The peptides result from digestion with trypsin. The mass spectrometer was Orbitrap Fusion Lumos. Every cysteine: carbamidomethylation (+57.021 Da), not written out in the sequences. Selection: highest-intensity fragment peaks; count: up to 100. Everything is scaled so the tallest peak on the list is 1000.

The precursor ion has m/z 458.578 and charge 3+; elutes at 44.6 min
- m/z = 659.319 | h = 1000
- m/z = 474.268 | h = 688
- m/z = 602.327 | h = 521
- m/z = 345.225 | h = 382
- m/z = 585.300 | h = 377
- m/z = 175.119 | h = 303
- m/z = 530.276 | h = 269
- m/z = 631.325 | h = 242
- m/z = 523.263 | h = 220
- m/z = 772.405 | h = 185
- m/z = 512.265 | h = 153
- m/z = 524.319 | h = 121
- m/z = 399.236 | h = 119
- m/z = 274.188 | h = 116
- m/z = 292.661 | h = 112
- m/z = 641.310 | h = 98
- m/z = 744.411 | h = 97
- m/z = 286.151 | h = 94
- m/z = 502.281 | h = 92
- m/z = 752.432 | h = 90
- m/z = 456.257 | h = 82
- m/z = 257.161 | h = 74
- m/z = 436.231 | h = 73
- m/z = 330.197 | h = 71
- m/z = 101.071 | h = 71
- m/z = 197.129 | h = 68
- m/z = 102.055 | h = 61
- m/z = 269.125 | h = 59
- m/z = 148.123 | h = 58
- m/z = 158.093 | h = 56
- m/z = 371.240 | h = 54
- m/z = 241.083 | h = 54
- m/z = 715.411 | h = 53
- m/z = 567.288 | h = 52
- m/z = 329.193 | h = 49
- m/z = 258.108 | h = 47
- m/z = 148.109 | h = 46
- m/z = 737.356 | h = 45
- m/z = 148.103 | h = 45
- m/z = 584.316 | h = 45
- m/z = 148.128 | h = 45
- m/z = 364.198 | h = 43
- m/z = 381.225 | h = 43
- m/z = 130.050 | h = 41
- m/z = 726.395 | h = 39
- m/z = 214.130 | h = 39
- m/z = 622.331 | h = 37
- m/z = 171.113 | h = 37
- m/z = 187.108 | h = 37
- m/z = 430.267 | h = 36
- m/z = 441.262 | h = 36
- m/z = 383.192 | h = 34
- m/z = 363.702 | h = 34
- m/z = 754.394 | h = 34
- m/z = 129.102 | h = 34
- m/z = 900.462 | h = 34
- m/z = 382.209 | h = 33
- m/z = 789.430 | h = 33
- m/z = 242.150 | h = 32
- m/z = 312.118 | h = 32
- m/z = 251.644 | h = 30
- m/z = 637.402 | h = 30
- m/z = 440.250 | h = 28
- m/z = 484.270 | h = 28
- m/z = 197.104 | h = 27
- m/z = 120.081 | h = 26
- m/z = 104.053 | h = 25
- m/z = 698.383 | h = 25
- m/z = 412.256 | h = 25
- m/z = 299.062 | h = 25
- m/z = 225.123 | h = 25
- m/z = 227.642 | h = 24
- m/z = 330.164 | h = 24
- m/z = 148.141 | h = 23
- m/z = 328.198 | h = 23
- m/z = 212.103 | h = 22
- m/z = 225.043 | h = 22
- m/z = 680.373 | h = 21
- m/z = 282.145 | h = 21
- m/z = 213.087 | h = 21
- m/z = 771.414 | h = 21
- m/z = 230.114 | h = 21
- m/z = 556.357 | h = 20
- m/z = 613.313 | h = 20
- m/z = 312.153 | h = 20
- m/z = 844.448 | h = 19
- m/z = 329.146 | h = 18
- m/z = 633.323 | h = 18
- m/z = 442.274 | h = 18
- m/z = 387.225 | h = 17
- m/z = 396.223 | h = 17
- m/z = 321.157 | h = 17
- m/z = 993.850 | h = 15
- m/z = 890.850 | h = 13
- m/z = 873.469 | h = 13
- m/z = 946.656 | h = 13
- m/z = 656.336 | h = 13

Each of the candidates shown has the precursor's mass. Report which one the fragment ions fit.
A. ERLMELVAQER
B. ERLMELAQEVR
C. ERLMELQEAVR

ERLMELQEAVR, labeled C. Matching b and y ions: 11 for A, 11 for B and 14 for C.

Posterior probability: 99%
Fragment annotation: y1 = 175.12, y2 = 274.19, y3 = 345.23, y4 = 474.27, y5 = 602.33, y6 = 715.41, y7 = 844.45, b2 = 286.15, b3 = 399.24, b4 = 530.28, b5 = 659.32, b5++ = 330.16, b6 = 772.41, b7 = 900.46, y1-NH3 = 158.09, y2-NH3 = 257.16, y3-NH3 = 328.20, y4-H2O = 456.26, y5-H2O = 584.32, y5-NH3 = 585.30, y5-H2O++ = 292.66, y6-NH3 = 698.38, b2-NH3 = 269.13, b3-H2O = 381.23, b3-NH3 = 382.21, b4-H2O = 512.27, b5-H2O = 641.31, b5-H2O++ = 321.16, b6-H2O = 754.39, a1 = 102.06, a3 = 371.24, a4 = 502.28, a5 = 631.33, a6 = 744.41, internal-AV = 171.11, internal-QE-CO = 230.11, internal-LQ = 242.15, internal-QE = 258.11, internal-QEA = 329.15, immonium Q = 101.07, immonium M = 104.05